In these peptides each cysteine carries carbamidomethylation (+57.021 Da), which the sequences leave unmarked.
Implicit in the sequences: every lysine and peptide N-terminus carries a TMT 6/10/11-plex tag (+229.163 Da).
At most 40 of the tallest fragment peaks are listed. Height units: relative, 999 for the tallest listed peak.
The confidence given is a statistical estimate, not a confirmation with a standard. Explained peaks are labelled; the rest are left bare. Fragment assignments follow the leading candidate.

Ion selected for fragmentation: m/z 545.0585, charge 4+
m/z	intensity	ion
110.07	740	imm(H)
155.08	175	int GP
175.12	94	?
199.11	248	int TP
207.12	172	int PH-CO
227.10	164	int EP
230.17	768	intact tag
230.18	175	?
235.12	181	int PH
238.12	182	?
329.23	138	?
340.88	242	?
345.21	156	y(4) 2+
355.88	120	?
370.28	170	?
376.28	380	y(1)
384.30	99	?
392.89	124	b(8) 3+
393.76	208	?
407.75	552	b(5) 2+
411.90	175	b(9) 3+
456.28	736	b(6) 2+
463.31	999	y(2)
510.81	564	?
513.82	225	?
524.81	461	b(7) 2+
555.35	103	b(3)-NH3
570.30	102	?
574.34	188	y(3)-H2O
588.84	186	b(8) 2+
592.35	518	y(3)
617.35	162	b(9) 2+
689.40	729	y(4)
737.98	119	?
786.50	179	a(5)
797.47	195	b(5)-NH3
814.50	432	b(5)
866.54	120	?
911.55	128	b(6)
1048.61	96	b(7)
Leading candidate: RVSLEPHQGPGTPESK, 99%
Theoretical neutral mass: 2176.2006 Da; Precursor mass error: +2.0 ppm; Matched intensity: 78%; Backbone bonds with an ion: 9 of 15; Protein: Nuclear mitotic apparatus protein 1 (NUMA1, Q14980); Residues: 1989-2004; Observed mass: 2176.205 Da; Residues whose order the peaks leave open: R1-E5, P10-T12

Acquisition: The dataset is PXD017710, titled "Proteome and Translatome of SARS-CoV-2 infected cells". The sample was prepared from Homo sapiens. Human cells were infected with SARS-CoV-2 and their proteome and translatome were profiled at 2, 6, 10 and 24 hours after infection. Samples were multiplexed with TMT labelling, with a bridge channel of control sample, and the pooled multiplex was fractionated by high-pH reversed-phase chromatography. Experimental condition: run type: fraction series; material: cells; fraction: 7. The enzyme used for digestion was trypsin. The measurements used Q Exactive HF as the mass spectrometer and HCD for fragmentation.